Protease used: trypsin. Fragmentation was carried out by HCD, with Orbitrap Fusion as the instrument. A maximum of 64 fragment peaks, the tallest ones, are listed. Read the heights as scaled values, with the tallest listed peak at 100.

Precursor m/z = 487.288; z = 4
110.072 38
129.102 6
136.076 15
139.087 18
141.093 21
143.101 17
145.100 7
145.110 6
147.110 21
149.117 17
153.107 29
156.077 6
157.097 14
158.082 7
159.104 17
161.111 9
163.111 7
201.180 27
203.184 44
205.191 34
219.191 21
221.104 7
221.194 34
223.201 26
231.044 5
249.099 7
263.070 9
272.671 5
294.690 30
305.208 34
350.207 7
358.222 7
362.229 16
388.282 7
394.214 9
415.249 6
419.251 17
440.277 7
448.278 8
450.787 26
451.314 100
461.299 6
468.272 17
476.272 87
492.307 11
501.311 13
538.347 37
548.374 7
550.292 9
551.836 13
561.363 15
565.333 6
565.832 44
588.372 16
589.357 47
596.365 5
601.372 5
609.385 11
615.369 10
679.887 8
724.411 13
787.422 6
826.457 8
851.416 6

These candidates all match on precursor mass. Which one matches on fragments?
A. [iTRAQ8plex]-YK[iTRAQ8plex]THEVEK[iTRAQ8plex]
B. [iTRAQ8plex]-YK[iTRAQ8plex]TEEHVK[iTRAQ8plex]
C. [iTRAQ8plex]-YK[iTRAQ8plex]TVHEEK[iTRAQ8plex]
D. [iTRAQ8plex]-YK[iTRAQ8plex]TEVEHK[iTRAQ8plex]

Which one? D, [iTRAQ8plex]-YK[iTRAQ8plex]TEVEHK[iTRAQ8plex].

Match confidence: 0.99
Labelled peaks:
- 110.072: H immonium
- 136.076: Y immonium
- 294.690: y2++
- 305.208: intact tag
- 350.207: y3-H2O++
- 440.277: a1
- 450.787: b2++
- 451.314: y1
- 468.272: b1
- 492.307: b3-H2O++
- 501.311: b3++
- 565.832: b4++
- 588.372: y2
- 615.369: b5++
- 679.887: b6++